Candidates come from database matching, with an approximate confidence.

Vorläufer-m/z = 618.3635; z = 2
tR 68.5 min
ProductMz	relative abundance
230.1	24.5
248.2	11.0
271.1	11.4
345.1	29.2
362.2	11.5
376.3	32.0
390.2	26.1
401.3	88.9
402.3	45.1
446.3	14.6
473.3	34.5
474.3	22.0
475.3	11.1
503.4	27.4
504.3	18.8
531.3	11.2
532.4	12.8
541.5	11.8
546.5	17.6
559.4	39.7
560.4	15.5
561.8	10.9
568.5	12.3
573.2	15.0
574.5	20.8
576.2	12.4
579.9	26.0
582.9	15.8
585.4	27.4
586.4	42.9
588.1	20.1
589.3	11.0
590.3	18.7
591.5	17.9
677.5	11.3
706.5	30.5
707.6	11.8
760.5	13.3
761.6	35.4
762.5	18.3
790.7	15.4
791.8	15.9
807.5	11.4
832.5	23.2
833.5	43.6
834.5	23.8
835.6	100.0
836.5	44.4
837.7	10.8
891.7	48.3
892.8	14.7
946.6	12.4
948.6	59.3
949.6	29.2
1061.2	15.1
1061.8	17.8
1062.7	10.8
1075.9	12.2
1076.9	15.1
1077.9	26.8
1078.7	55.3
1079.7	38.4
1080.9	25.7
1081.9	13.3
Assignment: [TMT6plex]-DTLFELIR [near certain, 99%]
Modified residues: a TMT 6/10/11-plex tag on the N-terminus; Molecular formula: C54[13C]4H95N12[15N]O16; Monoisotopic mass: 1234.7124 Da; Mass error: +0.0 ppm; Intensity explained: 38%; Protein: Serine/threonine protein phosphatase 2A regulatory subunit (PECAL_3P18970, A0A8J2SJG1); Taxon: Pelagomonas calceolata; Measured neutral mass: 1234.712 Da
Marked peaks:
* 401.3 = y3+
* 677.5 = y5+
* 790.7 = y6+
* 891.7 = y7+
* 345.1 = b1+
* 446.3 = b2+
* 559.4 = b3+
* 706.5 = b4+
* 835.6 = b5+
* 948.6 = b6+
* 1061.8 = b7+
* 531.3 = a3+
* 807.5 = a5+
* 560.4 = b3+ isotope
* 707.6 = b4+ isotope
* 836.5 = b5+ isotope
* 892.8 = y7+ isotope
* 949.6 = b6+ isotope
* 1062.7 = b7+ isotope

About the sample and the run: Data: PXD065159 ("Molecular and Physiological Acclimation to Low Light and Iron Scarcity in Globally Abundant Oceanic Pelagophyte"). Sample source (organism): Pelagomonas calceolata. The proteins were cleaved with trypsin. The instrument was LTQ Orbitrap Velos, and the fragmentation method was CID. Fragment m/z values are accurate only to about 0.5.